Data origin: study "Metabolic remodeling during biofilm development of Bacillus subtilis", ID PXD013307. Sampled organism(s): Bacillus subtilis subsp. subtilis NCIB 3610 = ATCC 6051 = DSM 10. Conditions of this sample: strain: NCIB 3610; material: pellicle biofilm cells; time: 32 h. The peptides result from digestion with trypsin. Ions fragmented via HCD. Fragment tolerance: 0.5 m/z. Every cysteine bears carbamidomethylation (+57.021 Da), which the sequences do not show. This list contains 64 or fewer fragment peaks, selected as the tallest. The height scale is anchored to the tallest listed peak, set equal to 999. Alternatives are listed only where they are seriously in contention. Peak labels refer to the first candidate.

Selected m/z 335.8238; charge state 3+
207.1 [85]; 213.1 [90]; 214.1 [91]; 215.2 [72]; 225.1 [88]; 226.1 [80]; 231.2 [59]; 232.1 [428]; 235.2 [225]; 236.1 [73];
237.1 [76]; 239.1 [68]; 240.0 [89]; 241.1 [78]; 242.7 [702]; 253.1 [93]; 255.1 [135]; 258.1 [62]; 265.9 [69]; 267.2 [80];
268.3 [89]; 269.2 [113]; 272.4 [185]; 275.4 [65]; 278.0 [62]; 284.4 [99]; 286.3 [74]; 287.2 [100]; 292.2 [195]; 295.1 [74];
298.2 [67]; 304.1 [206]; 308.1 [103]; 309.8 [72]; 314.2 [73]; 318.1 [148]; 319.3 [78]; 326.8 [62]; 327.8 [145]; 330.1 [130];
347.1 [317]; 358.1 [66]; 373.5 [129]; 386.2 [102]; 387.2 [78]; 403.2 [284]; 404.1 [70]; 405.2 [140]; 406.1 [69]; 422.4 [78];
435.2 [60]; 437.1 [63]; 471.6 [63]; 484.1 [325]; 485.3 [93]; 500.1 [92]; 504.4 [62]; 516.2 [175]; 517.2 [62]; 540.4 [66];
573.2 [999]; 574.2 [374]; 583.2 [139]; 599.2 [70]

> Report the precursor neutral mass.
First m/z − 1.00728, then × 3: 1004.450 Da.

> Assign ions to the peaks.
232.1	y2
347.1	y3
484.1	y4
242.7	y4^2+
583.2	y5
292.2	y5^2+
214.1	y2-H2O
405.2	b3-H2O
485.3	y4 isotope

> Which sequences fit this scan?
QMYVHDGR (0.99)

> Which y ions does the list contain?
y2, y3, y4 and y5.

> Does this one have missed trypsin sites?
None present.

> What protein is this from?
Uncharacterized N-acetyltransferase YkwB (ykwB, Q796K9), residues 6 to 13.

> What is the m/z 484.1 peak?
The ion at m/z 484.1 is y4, corresponding to the last 4 residues (HDGR), charge 1+.